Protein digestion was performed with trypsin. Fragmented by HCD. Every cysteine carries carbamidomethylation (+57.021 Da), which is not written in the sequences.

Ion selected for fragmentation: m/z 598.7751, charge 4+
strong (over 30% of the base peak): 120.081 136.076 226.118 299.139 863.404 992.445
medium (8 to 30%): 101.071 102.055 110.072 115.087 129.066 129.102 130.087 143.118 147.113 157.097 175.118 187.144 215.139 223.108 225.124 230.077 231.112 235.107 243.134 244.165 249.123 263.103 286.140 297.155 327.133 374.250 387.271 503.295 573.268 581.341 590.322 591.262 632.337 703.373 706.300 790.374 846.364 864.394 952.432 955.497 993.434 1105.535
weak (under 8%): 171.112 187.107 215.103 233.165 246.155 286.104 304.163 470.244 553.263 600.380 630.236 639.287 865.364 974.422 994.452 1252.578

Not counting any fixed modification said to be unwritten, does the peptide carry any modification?
No.

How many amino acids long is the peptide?
20 residues long.

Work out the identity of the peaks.
101.071 → Q immonium
102.055 → E immonium
120.081 → F immonium
129.102 → y1-18
130.087 → y1-17
136.076 → Y immonium
143.118 → internal AV-28
147.113 → y1
171.112 → internal AV
187.107 → internal VD-28
215.103 → internal VD
215.139 → internal LE-28
225.124 → internal LE-18
226.118 → internal PQ
235.107 → internal DF-28
243.134 → internal LE
263.103 → internal DF
286.140 → internal AVD
297.155 → internal PQA
299.139 → a2
327.133 → b2
374.250 → y3
503.295 → y4
553.263 → y9^2+
630.236 → b5
632.337 → y5
703.373 → y6
863.404 → y7
992.445 → y8
1105.535 → y9

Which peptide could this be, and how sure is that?
YYSSEPQAVDFLECAEEARK
Estimated confidence: 0.99

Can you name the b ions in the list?
b2 and b5.

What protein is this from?
Plasminogen activator inhibitor 2 (SERPINB2, P05120), residues 148 to 167.

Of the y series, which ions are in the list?
y1, y3, y4, y5, y6, y7, y8 and y9.

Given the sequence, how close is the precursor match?
Compared with the calculated m/z (598.7745), the error amounts to +1.0 ppm.